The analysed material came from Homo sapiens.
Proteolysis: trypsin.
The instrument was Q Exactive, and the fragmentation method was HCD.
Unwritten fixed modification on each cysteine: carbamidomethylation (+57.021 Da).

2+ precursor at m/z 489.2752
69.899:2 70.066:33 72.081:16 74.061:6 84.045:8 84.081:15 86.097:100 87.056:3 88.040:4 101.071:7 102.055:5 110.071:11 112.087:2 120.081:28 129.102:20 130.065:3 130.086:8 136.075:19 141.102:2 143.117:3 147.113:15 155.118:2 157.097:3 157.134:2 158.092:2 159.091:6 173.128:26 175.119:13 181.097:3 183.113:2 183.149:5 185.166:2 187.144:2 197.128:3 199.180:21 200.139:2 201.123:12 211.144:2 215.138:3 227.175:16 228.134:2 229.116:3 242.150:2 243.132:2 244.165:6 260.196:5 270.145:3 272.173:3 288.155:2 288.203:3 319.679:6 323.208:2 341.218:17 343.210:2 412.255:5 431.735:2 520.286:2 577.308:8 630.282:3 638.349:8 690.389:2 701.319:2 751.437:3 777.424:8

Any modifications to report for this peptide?
No, nothing to report.

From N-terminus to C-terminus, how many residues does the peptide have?
9 residues long.

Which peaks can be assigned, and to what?
175.119 y1, 520.286 y4, 577.308 y5, 690.389 y6, 777.424 y7, 201.123 b2, 288.155 b3, 158.092 y1-NH3, 183.113 b2-H2O, 270.145 b3-H2O, 638.349 b7-H2O, 173.128 a2, 70.066 Imm-P, 74.061 Imm-T, 86.097 Imm-L/I, 112.087 Imm-R-NH3, 120.081 Imm-F

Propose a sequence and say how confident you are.
SLSLGPTFR
Estimated probability: 0.99

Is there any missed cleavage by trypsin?
The peptide contains none.

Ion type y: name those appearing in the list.
y1, y4, y5, y6 and y7.